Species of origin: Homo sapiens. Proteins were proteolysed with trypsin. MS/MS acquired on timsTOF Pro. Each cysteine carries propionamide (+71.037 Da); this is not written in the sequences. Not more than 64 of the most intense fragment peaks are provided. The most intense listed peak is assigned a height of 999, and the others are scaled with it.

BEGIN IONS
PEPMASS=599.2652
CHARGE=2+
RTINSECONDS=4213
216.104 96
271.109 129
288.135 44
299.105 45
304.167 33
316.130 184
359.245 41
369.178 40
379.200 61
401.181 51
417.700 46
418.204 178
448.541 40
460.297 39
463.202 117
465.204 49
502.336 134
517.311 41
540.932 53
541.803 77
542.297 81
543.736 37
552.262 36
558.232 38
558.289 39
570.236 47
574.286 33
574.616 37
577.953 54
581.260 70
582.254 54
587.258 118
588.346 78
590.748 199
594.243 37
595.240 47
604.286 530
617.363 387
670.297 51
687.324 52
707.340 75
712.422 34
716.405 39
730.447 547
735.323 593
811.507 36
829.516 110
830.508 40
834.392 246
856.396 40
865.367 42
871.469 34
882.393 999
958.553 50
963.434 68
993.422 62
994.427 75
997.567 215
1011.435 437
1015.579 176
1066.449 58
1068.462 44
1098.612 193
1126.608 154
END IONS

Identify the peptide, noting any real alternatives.
WEFMWNER
ID confidence: almost certain, 99%

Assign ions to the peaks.
ion	m/z
y_2	304.167
y_3	418.204
y_4	604.286
y_5	735.323
y_6	882.393
y_7	1011.435
b_2	316.130
b_3	463.202
b_4	594.243
y_3-NH3	401.181
y_4-NH3	587.258
y_6-NH3	865.367
y_7-H2O	993.422
y_7-NH3	994.427
a_2	288.135
p-NH3^2+	590.748

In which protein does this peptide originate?
Creatine kinase S-type, mitochondrial (CKMT2, P17540), residues 303 to 310 (not unique: other genes encoding it, 1).

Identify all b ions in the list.
b2, b3 and b4.

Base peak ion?
m/z: 882.393 | Ion: y_6 | Description: the last 6 residues (FMWNER), charge 1+

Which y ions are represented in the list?
y2, y3, y4, y5, y6 and y7.